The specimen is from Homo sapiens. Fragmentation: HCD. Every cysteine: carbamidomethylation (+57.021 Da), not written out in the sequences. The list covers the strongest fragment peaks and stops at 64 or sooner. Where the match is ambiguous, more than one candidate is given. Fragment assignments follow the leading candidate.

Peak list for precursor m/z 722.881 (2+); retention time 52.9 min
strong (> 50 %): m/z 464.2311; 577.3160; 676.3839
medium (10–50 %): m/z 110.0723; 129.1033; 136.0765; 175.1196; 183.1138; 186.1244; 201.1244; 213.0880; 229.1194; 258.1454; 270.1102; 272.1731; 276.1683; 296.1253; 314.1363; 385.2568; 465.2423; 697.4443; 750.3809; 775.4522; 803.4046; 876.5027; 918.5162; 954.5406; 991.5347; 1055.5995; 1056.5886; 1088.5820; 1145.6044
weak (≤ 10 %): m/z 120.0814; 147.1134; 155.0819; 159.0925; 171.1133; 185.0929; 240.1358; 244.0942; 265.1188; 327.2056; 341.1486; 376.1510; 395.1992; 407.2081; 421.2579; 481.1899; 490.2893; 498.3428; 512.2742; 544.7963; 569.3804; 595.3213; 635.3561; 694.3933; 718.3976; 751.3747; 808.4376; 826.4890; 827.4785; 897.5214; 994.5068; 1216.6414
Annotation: 155.0819 (int. GP), 171.1133 (int. IG), 175.1196 (y1), 185.0929 (int. PD-28), 201.1244 (a2), 213.0880 (int. PD), 229.1194 (b2), 244.0942 (int. DAG), 270.1102 (int. GPD), 276.1683 (y2), 296.1253 (int. PDT-18), 314.1363 (int. PDT), 341.1486 (int. DAGP), 407.2081 (y3), 464.2311 (y4), 512.2742 (int. PDTVV), 544.7963 (y10^2), 577.3160 (y5), 676.3839 (y6), 775.4522 (y7), 876.5027 (y8), 991.5347 (y9), 1088.5820 (y10), 1145.6044 (y11), 1216.6414 (y12)
Peptide matches: {"LDAGPDTVVIGMTR": "99%"}
PTMs: none; Chemical formula: C61H105N17O21S; Calculated mass: 1443.7392 Da; Explained intensity: 59%; Backbone bonds with an ion: 12 of 13; Protein: NT-3 growth factor receptor (NTRK3, Q16288); Neutral mass: 1443.747 Da; Order not shown by the fragments: L1-D2